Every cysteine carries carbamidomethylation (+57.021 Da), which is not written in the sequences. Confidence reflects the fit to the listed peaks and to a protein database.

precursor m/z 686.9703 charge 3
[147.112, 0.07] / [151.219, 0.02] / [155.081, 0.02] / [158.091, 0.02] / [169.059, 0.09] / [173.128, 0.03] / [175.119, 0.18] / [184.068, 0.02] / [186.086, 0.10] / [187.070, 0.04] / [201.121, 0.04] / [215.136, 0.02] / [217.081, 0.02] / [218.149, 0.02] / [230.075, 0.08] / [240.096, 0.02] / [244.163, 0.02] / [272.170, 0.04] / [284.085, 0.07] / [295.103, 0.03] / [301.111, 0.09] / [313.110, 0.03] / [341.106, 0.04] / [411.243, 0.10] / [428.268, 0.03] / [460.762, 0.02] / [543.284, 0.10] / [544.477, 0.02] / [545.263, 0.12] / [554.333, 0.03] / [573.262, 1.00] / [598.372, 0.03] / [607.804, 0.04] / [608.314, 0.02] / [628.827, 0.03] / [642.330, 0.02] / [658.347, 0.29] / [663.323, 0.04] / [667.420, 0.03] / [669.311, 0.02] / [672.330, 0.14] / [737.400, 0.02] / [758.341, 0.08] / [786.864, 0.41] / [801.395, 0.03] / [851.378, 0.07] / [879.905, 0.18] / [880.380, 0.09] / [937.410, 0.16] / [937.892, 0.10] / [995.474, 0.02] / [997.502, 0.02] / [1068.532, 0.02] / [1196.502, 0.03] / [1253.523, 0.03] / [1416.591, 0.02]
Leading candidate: ANDGEGGDEEAGTEEAVPRR - 99%
PTMs: none
Monoisotopic mass: 2057.8886 Da
Mass error: +0.2 ppm
Bonds covered: 11 of 19
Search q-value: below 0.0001
Source protein: Cdc42 effector protein 4 (CDC42EP4, Q9H3Q1)
Residues: 147-166
Taxon: Homo sapiens
Measured neutral mass: 2057.889 Da
Peak annotations: 158.09 = a2, 169.06 = b2-NH3, 175.12 = y1, 186.09 = b2, 187.07 = int(GE), 230.08 = int(ND), 284.09 = b3-NH3, 301.11 = b3, 341.11 = b4-NH3, 411.24 = y3-NH3, 428.27 = y3, 543.28 = y10^2, 598.37 = y5, 607.80 = y11^2, 663.32 = y12-H2O^2, 672.33 = y12^2, 758.34 = y14^2, 786.86 = y15^2, 851.38 = y16^2, 879.91 = y17^2, 937.41 = y18^2, 997.50 = y9-NH3, 1068.53 = y10-NH3

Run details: Sampled organism(s): Homo sapiens. Experimental condition: material: primary meningeal cells; extract: tryptic digest, total proteome. Protein digestion was performed with trypsin. Instrument for these spectra: Q Exactive HF.